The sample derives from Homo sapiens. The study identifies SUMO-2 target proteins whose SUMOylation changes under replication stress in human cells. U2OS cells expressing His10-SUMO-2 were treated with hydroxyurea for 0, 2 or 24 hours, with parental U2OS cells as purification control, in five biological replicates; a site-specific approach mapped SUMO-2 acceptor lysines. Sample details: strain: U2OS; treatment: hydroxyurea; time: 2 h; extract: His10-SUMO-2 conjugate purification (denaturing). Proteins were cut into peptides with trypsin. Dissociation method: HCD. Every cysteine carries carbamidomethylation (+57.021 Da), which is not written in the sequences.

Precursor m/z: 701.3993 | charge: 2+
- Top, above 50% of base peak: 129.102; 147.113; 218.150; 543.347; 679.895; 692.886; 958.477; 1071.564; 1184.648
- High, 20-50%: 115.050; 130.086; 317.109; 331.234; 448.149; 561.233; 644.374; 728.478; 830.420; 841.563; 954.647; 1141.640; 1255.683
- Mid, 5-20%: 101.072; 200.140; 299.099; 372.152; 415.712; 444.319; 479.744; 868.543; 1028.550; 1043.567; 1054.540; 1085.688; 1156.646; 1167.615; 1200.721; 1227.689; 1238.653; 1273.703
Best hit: [Carbamyl]-ASDMLIRQLLAK
Probability correct: 99%
Elemental formula: C60H108N18O18S
Calculated monoisotopic mass: 1400.7810 Da
Precursor mass error: +2.2 ppm
Backbone bonds with an ion: 11 of 11
Source protein: RNA-binding protein 25 (RBM25, P49756)
Residues the ladder does not order: none
Labelled peaks: {"y(1)": 147.113, "y(2)": 218.150, "y(3)": 331.234, "y(4)": 444.319, "y(6)": 728.478, "y(7)": 841.563, "y(8)": 954.647, "y(9)": 1085.688, "y(9)^2": 543.347, "y(10)": 1200.721, "y(11)^2": 644.374, "b(1)": 115.050, "b(3)": 317.109, "b(4)": 448.149, "b(5)": 561.233, "b(7)": 830.420, "b(7)^2": 415.712, "b(8)": 958.477, "b(8)^2": 479.744, "b(9)": 1071.564, "b(10)": 1184.648, "b(11)": 1255.683, "y(1)-18": 129.102, "y(1)-17": 130.086, "y(2)-18": 200.140, "b(3)-18": 299.099, "b(9)-17": 1054.540, "b(10)-17": 1167.615, "b(11)-17": 1238.653, "a(9)": 1043.567, "a(10)": 1156.646, "a(11)": 1227.689, "parent-17^2": 692.886, "immonium Q": 101.072}